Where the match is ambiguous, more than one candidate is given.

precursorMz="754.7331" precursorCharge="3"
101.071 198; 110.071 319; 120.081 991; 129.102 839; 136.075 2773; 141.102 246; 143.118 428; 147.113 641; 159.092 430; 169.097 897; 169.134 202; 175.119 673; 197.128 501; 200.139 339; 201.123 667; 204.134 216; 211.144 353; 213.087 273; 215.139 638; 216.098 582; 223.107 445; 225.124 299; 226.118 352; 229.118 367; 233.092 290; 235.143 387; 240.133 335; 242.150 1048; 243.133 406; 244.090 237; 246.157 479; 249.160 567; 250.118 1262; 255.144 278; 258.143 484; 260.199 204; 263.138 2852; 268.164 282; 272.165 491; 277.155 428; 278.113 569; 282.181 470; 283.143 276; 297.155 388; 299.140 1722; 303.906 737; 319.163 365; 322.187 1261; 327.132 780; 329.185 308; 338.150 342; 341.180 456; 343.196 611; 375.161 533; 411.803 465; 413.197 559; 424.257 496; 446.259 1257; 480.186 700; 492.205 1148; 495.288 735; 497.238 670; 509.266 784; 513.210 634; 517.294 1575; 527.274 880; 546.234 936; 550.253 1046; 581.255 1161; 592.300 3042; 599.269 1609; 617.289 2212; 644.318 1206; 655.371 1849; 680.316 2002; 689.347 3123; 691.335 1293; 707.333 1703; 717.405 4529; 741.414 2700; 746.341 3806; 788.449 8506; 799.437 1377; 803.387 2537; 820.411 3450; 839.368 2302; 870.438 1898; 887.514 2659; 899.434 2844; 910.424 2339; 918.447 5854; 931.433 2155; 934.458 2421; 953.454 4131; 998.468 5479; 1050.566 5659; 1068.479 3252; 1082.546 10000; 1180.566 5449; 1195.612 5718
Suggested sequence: ELDSTAVSQPAIYVASLAAVEK
Match confidence: 99%
Calculated monoisotopic mass: 2261.1791 Da; Error: -0.7 ppm; Explained intensity: 26%; Cleavages seen: 11 of 21; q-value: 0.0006
Labelled peaks:
147.113 → y1+ +K
446.259 → y4+ +AVE
517.294 → y5+ +A
717.405 → y7+ +SL
788.449 → y8+ +A
887.514 → y9+ +V
1050.566 → y10+ +Y
243.133 → b2+ +EL
546.234 → b5+ +DST
803.387 → b8+ +AVS
931.433 → b9+ +Q
129.102 → y1-H2O+
258.143 → y2-H2O+
225.124 → b2-H2O+
599.269 → b6-H2O+
215.139 → a2+
242.150 → AAV internal
282.181 → PAI internal
297.155 → QPA internal
343.196 → ASLA internal
101.071 → imm Q
136.075 → imm Y

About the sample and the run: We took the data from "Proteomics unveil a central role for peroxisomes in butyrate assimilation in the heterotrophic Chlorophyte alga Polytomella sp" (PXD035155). The biological material was derived from Polytomella sp. SAG 198.80. Sample conditions: strain: SAG 198.80; material: cells; medium: HBP medium with butyrate (1 gC/L); time: exponential growth phase. Digestion protease: trypsin. Spectrometer: Q Exactive HF.